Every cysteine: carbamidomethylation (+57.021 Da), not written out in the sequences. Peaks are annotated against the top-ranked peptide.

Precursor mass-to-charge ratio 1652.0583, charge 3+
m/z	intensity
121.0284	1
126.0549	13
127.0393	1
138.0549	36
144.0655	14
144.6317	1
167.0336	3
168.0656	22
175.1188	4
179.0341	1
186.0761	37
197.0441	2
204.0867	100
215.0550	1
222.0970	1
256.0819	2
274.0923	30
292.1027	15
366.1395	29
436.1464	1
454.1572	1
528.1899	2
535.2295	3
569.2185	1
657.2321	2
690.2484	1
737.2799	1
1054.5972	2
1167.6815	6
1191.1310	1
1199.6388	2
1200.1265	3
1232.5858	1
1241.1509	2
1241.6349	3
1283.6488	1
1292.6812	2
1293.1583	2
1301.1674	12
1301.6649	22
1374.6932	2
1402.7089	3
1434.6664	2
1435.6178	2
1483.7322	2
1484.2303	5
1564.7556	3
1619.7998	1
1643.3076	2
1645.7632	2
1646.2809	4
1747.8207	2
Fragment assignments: y1 +R at 175.1188, y4 +NMD at 535.2295, y6 +SD at 737.2799, b9 at 1054.5972, b10 +L at 1167.6815, HexNAc fragment oxonium at 138.0549, HexNAc fragment oxonium at 144.0655, HexNAc-2H2O oxonium at 168.0656, HexNAc-H2O oxonium at 186.0761, HexNAc oxonium at 204.0867, HexHexNAc oxonium at 366.1395, Hex2HexNAc oxonium at 528.1899, Y0++ at 1199.6388, Y1++ at 1301.1674, Y2++ at 1402.7089, Y3++ at 1483.7322, Y4++ at 1564.7556, Y5++ at 1645.7632, Y1++ 13C at 1301.6649, Y3++ 13C at 1484.2303
Best candidate: KIESINQQLLPLGNISDNMDR, glycosylated (about 2556 Da of glycan, composition uncertain)
Estimated confidence: 90%

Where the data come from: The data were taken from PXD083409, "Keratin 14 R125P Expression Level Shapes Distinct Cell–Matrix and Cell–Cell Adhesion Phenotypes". Species: Homo sapiens. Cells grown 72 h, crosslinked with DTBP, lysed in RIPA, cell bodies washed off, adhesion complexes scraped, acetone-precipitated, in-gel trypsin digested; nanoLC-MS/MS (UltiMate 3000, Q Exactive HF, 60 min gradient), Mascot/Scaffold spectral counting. The sample: material: integrin adhesion complexes from keratinocytes; time: 72 h culture; extract: DTBP-crosslinked integrin adhesion complex isolation, in-gel trypsin digestion. Digestion enzyme: trypsin. Spectra were acquired on Q Exactive HF.